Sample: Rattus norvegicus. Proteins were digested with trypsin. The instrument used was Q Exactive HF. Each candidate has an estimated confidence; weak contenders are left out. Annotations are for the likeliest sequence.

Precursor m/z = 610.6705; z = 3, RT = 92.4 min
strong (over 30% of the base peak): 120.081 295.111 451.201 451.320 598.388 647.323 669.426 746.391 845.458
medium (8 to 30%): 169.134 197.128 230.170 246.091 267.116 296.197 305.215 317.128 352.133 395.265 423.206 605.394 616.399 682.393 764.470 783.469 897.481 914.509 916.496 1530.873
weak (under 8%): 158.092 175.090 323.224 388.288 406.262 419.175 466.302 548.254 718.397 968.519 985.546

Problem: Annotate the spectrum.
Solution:
- 451.320: y_1 +K[+304.2071]
- 598.388: y_2 +F
- 669.426: y_3 +A
- 783.469: y_4 +N
- 914.509: y_5 +M
- 985.546: y_6 +A
- 295.111: b_2 +M[+15.9949]F
- 352.133: b_3 +G
- 451.201: b_4 +V
- 548.254: b_5 +P
- 647.323: b_6 +V
- 746.391: b_7 +V
- 845.458: b_8 +V
- 916.496: b_9 +A
- 897.481: y_5-NH3
- 968.519: y_6-NH3
- 682.393: b_7-CH4SO
- 267.116: a_2
- 423.206: a_4
- 718.397: a_7
- 169.134: VP-CO internal
- 197.128: VP internal
- 246.091: MN internal
- 296.197: VPV internal
- 317.128: AMN internal
- 395.265: VPVV internal
- 466.302: PVVVA internal
- 120.081: immonium F
- 305.215: tag ion

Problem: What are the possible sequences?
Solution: M[+15.9949]FGVPVVVAMNAFK[+304.2071] - confident

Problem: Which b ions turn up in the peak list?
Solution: b2, b3, b4, b5, b6, b7, b8 and b9.

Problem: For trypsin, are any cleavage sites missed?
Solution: No, none.